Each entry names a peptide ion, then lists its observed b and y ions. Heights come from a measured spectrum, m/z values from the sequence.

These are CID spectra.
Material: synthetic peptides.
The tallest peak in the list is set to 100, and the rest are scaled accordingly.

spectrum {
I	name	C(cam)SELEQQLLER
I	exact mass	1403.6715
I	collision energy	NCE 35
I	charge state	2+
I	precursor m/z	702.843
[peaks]
248.070 | 13.1 b2
304.162 | 45.2 y2
377.113 | 47.6 b3
393.727 | 1.2 y6^2
417.246 | 75.0 y3
458.248 | 3.6 y7^2
490.197 | 27.4 b4
514.790 | 4.8 y8^2
530.330 | 54.8 y4
579.312 | 4.8 y9^2
619.239 | 29.8 b5
622.828 | 8.3 y10^2
658.388 | 60.7 y5
747.298 | 14.3 b6
786.447 | 86.9 y6
875.356 | 23.8 b7
915.489 | 100.0 y7
988.440 | 35.7 b8
1028.573 | 57.1 y8
1101.525 | 36.9 b9
1157.616 | 25.0 y9
1230.567 | 23.8 b10
1244.648 | 2.4 y10
}

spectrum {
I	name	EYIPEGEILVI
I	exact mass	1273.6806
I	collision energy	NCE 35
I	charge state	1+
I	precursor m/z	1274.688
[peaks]
632.293 | 2.0 b5
689.314 | 1.0 b6
818.357 | 8.0 b7
869.498 | 24.0 y8
931.441 | 20.0 b8
982.582 | 3.0 y9
1044.525 | 34.0 b9
1143.593 | 100.0 b10
1145.645 | 1.0 y10
}

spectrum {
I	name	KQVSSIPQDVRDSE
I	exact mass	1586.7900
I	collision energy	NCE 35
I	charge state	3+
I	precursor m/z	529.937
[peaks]
356.229 | 1.0 b3
370.719 | 1.0 b7^2
434.748 | 3.0 b8^2
473.217 | 100.0 y8^2
492.261 | 2.0 b9^2
506.221 | 2.0 y4
605.289 | 2.0 y5
616.791 | 1.0 y11^2
619.846 | 2.0 b11^2
643.377 | 44.0 b6
677.360 | 2.0 b12^2
720.316 | 12.0 y6
848.374 | 2.0 y7
945.427 | 3.0 y8
}

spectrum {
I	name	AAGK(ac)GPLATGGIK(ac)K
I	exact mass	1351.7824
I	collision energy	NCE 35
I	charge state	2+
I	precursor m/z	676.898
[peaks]
317.218 | 8.0 y2
370.208 | 21.0 b4
427.230 | 13.0 b5
430.302 | 2.0 y3
463.787 | 1.0 y9^2
487.324 | 6.0 y4
492.298 | 3.0 y10^2
544.345 | 20.0 y5
577.351 | 14.0 y11^2
605.861 | 57.0 y12^2
637.367 | 11.0 b7
641.380 | 6.0 y13^2
645.393 | 40.0 y6
708.404 | 12.0 b8
716.430 | 24.0 y7
809.452 | 7.0 b9
829.514 | 2.0 y8
866.473 | 2.0 b10
923.495 | 1.0 b11
926.567 | 51.0 y9
983.588 | 100.0 y10
1036.579 | 6.0 b12
1206.684 | 13.0 b13
1210.715 | 2.0 y12
}

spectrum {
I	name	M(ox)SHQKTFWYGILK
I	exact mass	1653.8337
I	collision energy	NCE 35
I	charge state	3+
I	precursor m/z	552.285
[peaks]
187.144 | 8.8 y3^2
215.655 | 8.8 y4^2
235.075 | 10.5 b2
250.600 | 1.8 b4^2
260.197 | 14.0 y2
297.186 | 1.8 y5^2
314.647 | 10.5 b5^2
365.171 | 24.6 b6^2
372.134 | 8.8 b3
373.281 | 5.3 y3
390.226 | 7.0 y6^2
430.302 | 49.1 y4
438.705 | 22.8 b7^2
463.760 | 14.0 y7^2
500.192 | 24.6 b4
514.284 | 17.5 y8^2
531.745 | 80.7 b8^2
578.332 | 15.8 y9^2
593.366 | 75.4 y5
613.277 | 15.8 b9^2
628.287 | 50.9 b5
641.787 | 10.5 b10^2
642.361 | 33.3 y10^2
698.329 | 57.9 b11^2
710.890 | 89.5 y11^2
729.335 | 7.0 b6
754.871 | 38.6 b12^2
779.445 | 100.0 y6
876.403 | 12.3 b7
926.513 | 35.1 y7
1027.561 | 8.8 y8
1155.656 | 3.5 y9
}

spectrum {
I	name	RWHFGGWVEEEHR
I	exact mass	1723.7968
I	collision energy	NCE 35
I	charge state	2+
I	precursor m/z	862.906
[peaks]
312.178 | 55.0 y2
343.188 | 4.0 b2
371.183 | 1.0 b6^2
399.691 | 2.0 y6^2
441.220 | 21.0 y3
464.222 | 2.0 b7^2
480.247 | 6.0 b3
492.730 | 3.0 y7^2
513.756 | 2.0 b8^2
549.752 | 1.0 y9^2
570.263 | 37.0 y4
578.278 | 3.0 b9^2
627.315 | 5.0 b4
642.799 | 5.0 b10^2
684.336 | 13.0 b5
691.815 | 10.0 y11^2
699.306 | 7.0 y5
707.320 | 11.0 b11^2
741.358 | 4.0 b6
775.850 | 12.0 b12^2
784.855 | 23.0 y12^2
798.374 | 40.0 y6
927.437 | 6.0 b7
984.453 | 5.0 y7
1026.506 | 12.0 b8
1041.475 | 7.0 y8
1098.496 | 17.0 y9
1155.548 | 55.0 b9
1245.565 | 22.0 y10
1284.591 | 46.0 b10
1382.624 | 22.0 y11
1413.633 | 100.0 b11
1550.692 | 54.0 b12
1568.703 | 23.0 y12
}

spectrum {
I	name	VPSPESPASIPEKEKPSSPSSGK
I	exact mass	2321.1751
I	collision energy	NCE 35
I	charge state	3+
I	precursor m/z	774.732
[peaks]
284.160 | 3.0 b3
437.735 | 2.0 y9^2
475.251 | 4.0 y5
510.256 | 2.0 b5
562.283 | 2.0 y6
566.304 | 8.0 y11^2
597.288 | 5.0 b6
649.315 | 1.0 y7
679.352 | 27.0 y13^2
724.867 | 6.0 b14^2
735.894 | 11.0 y14^2
746.368 | 34.0 y8
765.378 | 4.0 b8
779.410 | 2.0 y15^2
788.914 | 7.0 b15^2
814.928 | 3.0 y16^2
852.410 | 2.0 b9
863.455 | 44.0 y17^2
874.463 | 8.0 y9
906.971 | 54.0 y18^2
924.473 | 3.0 b18^2
965.494 | 10.0 b10
971.492 | 9.0 y19^2
972.999 | 2.0 b19^2
1003.505 | 6.0 y10
1020.018 | 100.0 y20^2
1063.534 | 76.0 y21^2
1112.061 | 11.0 y22^2
1131.600 | 2.0 y11
1191.589 | 2.0 b12
1357.696 | 10.0 y13
}

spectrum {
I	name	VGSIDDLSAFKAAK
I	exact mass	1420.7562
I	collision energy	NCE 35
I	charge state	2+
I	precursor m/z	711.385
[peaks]
218.150 | 4.0 y2
244.129 | 6.0 b3
289.187 | 14.0 y3
357.213 | 4.0 b4
417.282 | 17.0 y4
418.255 | 7.0 y8^2
472.240 | 17.0 b5
475.769 | 6.0 y9^2
533.282 | 12.0 y10^2
564.350 | 29.0 y5
567.295 | 7.0 b11^2
587.267 | 19.0 b6
589.824 | 40.0 y11^2
602.814 | 10.0 b12^2
633.340 | 87.0 y12^2
635.388 | 47.0 y6
638.333 | 20.0 b13^2
661.851 | 93.0 y13^2
700.351 | 19.0 b7
722.420 | 59.0 y7
787.383 | 10.0 b8
835.504 | 76.0 y8
858.420 | 10.0 b9
950.531 | 86.0 y9
1005.489 | 9.0 b10
1065.557 | 100.0 y10
1133.584 | 10.0 b11
1178.642 | 10.0 y11
1204.621 | 23.0 b12
1265.674 | 3.0 y12
1275.658 | 32.0 b13
1322.695 | 2.0 y13
}

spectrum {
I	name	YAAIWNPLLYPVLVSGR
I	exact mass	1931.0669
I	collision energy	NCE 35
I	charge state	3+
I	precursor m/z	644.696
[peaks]
235.108 | 7.0 b2
266.166 | 1.0 y5^2
306.145 | 8.0 b3
319.172 | 2.0 y3
364.227 | 63.0 y7^2
418.241 | 43.0 y4
419.229 | 19.0 b4
445.758 | 48.0 y8^2
502.300 | 5.0 y9^2
531.325 | 54.0 y5
558.842 | 4.0 y10^2
605.308 | 14.0 b5
607.369 | 24.0 y11^2
630.393 | 21.0 y6
664.390 | 12.0 y12^2
719.351 | 11.0 b6
727.446 | 100.0 y7
813.972 | 17.0 y14^2
816.404 | 7.0 b7
849.490 | 51.0 y15^2
890.509 | 23.0 y8
929.488 | 15.0 b8
1003.594 | 9.0 y9
1042.572 | 48.0 b9
1205.635 | 36.0 b10
1213.730 | 2.0 y11
1401.757 | 2.0 b12
}

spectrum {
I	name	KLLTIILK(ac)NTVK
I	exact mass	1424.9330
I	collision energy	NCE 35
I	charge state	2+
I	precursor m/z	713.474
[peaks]
242.186 | 7.0 b2
246.181 | 4.0 y2
347.229 | 5.0 y3
355.270 | 42.0 b3
398.289 | 2.0 b7^2
429.276 | 1.0 y7^2
456.318 | 12.0 b4
461.272 | 19.0 y4
483.342 | 2.0 b8^2
485.818 | 1.0 y8^2
536.342 | 3.0 y9^2
569.402 | 37.0 b5
590.887 | 10.0 b10^2
592.884 | 3.0 y10^2
631.377 | 47.0 y5
640.421 | 7.0 b11^2
649.426 | 10.0 y11^2
682.486 | 38.0 b6
744.461 | 60.0 y6
795.570 | 25.0 b7
857.545 | 100.0 y7
965.676 | 25.0 b8
970.630 | 45.0 y8
1071.677 | 59.0 y9
1079.719 | 5.0 b9
1180.766 | 9.0 b10
1184.761 | 54.0 y10
1279.835 | 28.0 b11
1297.845 | 37.0 y11
}

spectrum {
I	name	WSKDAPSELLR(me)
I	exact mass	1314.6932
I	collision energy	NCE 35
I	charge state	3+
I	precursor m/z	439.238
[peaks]
189.135 | 27.0 y1
201.610 | 4.0 b3^2
208.155 | 11.0 y3^2
272.676 | 9.0 y4^2
274.119 | 8.0 b2
294.642 | 2.0 b5^2
302.219 | 72.0 y2
316.192 | 3.0 y5^2
343.169 | 32.0 b6^2
364.719 | 98.0 y6^2
386.685 | 26.0 b7^2
400.237 | 10.0 y7^2
402.214 | 13.0 b3
415.303 | 100.0 y3
451.206 | 27.0 b8^2
457.751 | 3.0 y8^2
507.748 | 32.0 b9^2
517.241 | 9.0 b4
521.798 | 43.0 y9^2
544.345 | 75.0 y4
564.290 | 6.0 b10^2
565.314 | 92.0 y10^2
588.278 | 24.0 b5
631.377 | 46.0 y5
685.330 | 1.0 b6
728.430 | 5.0 y6
772.362 | 4.0 b7
799.467 | 1.0 y7
901.405 | 7.0 b8
914.494 | 5.0 y8
}

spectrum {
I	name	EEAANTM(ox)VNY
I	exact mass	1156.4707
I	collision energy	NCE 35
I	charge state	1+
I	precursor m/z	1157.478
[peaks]
395.193 | 2.4 y3
515.210 | 11.9 b5
542.228 | 31.0 y4
616.257 | 14.3 b6
643.276 | 33.3 y5
757.319 | 35.7 y6
763.293 | 45.2 b7
828.356 | 47.6 y7
862.361 | 90.5 b8
899.393 | 76.2 y8
976.404 | 100.0 b9
}